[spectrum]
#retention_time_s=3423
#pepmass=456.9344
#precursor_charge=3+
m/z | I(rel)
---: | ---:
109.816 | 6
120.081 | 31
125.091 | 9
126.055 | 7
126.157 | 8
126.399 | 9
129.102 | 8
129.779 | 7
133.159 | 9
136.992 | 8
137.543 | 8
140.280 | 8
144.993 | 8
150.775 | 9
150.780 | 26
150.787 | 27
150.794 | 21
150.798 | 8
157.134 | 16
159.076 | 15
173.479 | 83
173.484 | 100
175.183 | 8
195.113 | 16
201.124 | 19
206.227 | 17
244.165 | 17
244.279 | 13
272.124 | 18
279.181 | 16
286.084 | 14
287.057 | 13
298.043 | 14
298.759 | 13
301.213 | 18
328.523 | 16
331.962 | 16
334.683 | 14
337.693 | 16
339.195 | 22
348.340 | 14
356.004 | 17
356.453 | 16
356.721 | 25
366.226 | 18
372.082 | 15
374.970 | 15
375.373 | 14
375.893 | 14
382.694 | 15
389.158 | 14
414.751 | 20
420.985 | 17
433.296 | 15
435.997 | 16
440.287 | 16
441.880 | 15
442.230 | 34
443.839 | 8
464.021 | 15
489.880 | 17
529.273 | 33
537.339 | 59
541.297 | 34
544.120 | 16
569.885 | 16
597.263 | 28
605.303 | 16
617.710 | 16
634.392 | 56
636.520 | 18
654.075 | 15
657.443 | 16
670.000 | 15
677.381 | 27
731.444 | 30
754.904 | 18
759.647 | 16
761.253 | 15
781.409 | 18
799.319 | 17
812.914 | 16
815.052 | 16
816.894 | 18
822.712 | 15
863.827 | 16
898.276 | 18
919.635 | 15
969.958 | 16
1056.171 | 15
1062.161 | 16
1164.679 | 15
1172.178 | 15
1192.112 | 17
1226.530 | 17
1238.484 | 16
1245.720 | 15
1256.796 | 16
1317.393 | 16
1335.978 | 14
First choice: VVEAAAPPPPPVPK 0.90
Modified residues: none | Formula: C65H105N15O17 | Explained intensity: 14% | Cleavages seen: 6 of 13 | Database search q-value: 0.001 | Measured neutral mass: 1367.781 Da | Order taken from the database: V1-A6, P11-V12, P13-K14
Identified fragments: 129.102: y1-H2O; 244.165: y2; 366.226: y7++; 414.751: y8++; 440.287: y4; 537.339: y5; 541.297: b6; 634.392: y6; 731.444: y7

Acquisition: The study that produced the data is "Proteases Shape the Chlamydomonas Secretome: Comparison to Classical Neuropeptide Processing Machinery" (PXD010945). The sample was prepared from Chlamydomonas reinhardtii. Recorded for this sample: material: soluble secretome of mating gametes; extract: SDS-PAGE gel slice, tryptic digest. Enzymatic digestion was performed using trypsin. The measurements used Orbitrap Fusion as the mass spectrometer and HCD for fragmentation.